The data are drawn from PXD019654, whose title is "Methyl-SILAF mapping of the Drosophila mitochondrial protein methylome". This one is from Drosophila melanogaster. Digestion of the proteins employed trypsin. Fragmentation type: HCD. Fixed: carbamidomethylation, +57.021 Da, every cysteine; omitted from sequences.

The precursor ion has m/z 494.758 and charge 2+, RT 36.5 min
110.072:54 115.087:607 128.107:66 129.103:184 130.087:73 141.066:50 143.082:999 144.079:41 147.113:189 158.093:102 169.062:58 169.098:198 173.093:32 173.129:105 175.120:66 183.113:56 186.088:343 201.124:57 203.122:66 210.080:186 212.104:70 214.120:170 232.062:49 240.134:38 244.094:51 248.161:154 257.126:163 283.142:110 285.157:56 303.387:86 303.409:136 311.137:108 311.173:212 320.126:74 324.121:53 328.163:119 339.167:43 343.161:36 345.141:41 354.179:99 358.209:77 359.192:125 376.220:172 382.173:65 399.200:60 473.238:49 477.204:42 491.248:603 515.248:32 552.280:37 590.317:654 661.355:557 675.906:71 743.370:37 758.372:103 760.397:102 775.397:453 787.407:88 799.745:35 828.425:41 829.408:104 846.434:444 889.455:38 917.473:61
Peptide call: AAANAVDQTK
Posterior probability: 99%
Other possibilities: none found
Chemical formula: C40H69N13O16
Explained intensity: 74%
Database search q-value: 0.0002
Order not fixed by the main ion series: none
Annotation:
147.113  y1 +K
248.161  y2 +T
376.220  y3 +Q
491.248  y4 +D
590.317  y5 +V
661.355  y6 +A
775.397  y7 +N
846.434  y8 +A
917.473  y9 +A
143.082  b2 +AA
214.120  b3 +A
328.163  b4 +N
399.200  b5 +A
129.103  y1-H2O
130.087  y1-NH3
358.209  y3-H2O
359.192  y3-NH3
473.238  y4-H2O
758.372  y7-NH3
828.425  y8-H2O
829.408  y8-NH3
311.137  b4-NH3
382.173  b5-NH3
115.087  a2
158.093  int. AN-CO
186.088  int. AN
244.094  int. DQ
257.126  int. AAN
285.157  int. NAV
343.161  int. VDQ
345.141  int. DQT